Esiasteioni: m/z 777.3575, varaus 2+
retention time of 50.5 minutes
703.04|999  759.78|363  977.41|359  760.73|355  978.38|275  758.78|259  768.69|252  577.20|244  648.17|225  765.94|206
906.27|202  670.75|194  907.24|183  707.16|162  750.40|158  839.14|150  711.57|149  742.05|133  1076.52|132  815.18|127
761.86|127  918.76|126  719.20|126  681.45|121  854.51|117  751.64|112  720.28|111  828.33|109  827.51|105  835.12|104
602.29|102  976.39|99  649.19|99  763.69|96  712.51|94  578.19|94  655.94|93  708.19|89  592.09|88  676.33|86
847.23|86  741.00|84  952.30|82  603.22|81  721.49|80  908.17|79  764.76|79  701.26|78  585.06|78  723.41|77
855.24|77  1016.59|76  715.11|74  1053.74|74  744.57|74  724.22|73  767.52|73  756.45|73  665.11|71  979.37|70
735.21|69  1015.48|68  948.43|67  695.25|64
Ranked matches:
1. SDFQVAAQN(deam)C(cam)WVK [95%]
Theoretical neutral mass: 1552.6980 Da
Bond coverage: 7 of 12
Measured neutral mass: 1552.700 Da
Peak identities:
577.20 → b(5)
578.19 → b(5) iso1
592.09 → y(4)
648.17 → b(6)
649.19 → b(6) iso1
676.33 → y(11)++
701.26 → b(7)-H2O
707.16 → y(5)
708.19 → y(5) iso1
719.20 → b(7)
835.12 → y(6)
847.23 → b(8)
906.27 → y(7)
977.41 → y(8)
978.38 → y(8) iso1
1076.52 → y(9)

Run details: Protease used: trypsin. Fragmentation | CID. Low-resolution MS/MS; allow 0.5 m/z on fragment masses.